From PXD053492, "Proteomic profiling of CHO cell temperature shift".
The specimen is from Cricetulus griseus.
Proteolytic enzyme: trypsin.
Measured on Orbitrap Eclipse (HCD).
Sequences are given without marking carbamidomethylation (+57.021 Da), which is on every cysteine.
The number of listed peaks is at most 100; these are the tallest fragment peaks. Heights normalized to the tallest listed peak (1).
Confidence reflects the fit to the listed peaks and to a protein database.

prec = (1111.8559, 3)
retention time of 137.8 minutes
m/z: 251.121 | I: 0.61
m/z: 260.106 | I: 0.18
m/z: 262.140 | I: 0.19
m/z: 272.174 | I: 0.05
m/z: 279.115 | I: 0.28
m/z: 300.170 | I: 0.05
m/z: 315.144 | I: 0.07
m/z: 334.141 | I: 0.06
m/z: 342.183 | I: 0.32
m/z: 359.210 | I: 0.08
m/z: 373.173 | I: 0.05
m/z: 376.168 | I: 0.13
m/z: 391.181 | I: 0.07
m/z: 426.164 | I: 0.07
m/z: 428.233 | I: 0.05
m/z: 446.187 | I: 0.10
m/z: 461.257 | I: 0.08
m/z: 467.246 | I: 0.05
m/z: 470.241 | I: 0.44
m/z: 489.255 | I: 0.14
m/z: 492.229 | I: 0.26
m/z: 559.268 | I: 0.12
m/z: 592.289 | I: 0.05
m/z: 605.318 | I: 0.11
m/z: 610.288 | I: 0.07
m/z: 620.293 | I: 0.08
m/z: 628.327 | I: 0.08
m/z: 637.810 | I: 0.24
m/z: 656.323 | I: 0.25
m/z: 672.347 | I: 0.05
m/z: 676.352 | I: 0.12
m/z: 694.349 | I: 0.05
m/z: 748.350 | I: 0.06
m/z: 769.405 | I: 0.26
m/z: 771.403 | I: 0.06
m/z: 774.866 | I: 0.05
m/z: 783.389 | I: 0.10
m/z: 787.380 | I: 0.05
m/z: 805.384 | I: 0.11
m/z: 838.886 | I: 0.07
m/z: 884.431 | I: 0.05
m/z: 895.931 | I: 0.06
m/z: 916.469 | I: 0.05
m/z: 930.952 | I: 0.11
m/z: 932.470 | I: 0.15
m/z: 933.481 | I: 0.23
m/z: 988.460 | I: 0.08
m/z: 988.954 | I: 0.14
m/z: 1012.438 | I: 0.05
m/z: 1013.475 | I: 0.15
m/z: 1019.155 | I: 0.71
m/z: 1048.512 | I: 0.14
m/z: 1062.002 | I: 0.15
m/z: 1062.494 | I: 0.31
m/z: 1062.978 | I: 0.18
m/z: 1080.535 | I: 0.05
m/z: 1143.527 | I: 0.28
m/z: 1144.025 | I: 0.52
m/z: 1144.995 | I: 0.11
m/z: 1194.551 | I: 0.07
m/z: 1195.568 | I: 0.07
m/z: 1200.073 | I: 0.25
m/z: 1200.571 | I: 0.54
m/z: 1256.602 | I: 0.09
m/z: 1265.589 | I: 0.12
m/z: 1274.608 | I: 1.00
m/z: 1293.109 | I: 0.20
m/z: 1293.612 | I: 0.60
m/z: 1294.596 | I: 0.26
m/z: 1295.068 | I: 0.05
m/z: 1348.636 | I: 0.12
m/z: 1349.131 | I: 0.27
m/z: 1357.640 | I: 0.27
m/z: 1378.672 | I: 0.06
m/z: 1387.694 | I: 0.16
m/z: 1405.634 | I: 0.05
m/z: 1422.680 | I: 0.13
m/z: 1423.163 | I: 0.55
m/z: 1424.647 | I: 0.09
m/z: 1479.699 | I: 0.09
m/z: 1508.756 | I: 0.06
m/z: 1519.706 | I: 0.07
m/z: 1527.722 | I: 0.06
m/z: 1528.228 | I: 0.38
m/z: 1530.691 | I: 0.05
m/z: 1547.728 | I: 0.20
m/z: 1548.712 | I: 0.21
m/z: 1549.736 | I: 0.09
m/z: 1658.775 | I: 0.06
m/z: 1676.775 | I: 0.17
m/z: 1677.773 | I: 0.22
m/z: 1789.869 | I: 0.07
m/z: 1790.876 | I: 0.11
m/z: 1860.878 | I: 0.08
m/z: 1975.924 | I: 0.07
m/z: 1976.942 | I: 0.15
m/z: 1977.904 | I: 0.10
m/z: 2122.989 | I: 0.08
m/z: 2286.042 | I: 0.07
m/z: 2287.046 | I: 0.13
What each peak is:
y2+: 262.140
y3+: 391.181
y4+: 492.229
y5+: 605.318
y6+: 676.352
y7+: 805.384
y8+: 933.481
y8++: 467.246
y9+: 1048.512
y11+: 1274.608
y11++: 637.810
y12+: 1387.694
y12++: 694.349
y13+: 1547.728
y14+: 1676.775
y14++: 838.886
y15+: 1789.869
y16+: 1860.878
y16++: 930.952
y17+: 1975.924
y17++: 988.460
y18+: 2122.989
y18++: 1062.002
y19+: 2286.042
y19++: 1143.527
y20++: 1200.073
y21++: 1293.109
y25++: 1527.722
y26+++: 1062.494
b2+: 279.115
b3+: 376.168
b4+: 489.255
b5+: 620.293
b6+: 748.350
b10+: 1357.640
y3-H2O+: 373.173
y7-H2O+: 787.380
y8-NH3+: 916.469
y11-H2O+: 1256.602
y13-NH3+: 1530.691
y14-H2O+: 1658.775
y22-NH3++: 1348.636
a2+: 251.121
a4+: 461.257
int MQ: 260.106
int WL-CO: 272.174
int WL: 300.170
int QW: 315.144
int FDA: 334.141
int MPI: 342.183
int YFD: 426.164
int MQW: 446.187
int PIMQ: 470.241
int IMQW: 559.268
int PIMQW: 656.323
int PIMQWL: 769.405
y17++ iso1: 988.954
y19++ iso1: 1144.025
y20++ iso1: 1200.571
y21++ iso1: 1293.612
y22-NH3++ iso1: 1349.131
y25++ iso1: 1528.228
y14+ iso1: 1677.773
y15+ iso1: 1790.876
y17+ iso1: 1976.942
y19+ iso1: 2287.046
ID: FMPIMQWLYFDALECLPEDKEALTEDK at M+1 - 80%; FMPIMQ[Deamidated]WLYFDALECLPEDKEALTEDK - 10%; another sequence or form - 10%
The 1 Da shift has two readings: isotope or deamidation.
From protein: Ubiquitin-like modifier-activating enzyme 1 (Uba1, G3IBG3)
Protein positions: 417-443
Protein's organism: Cricetulus griseus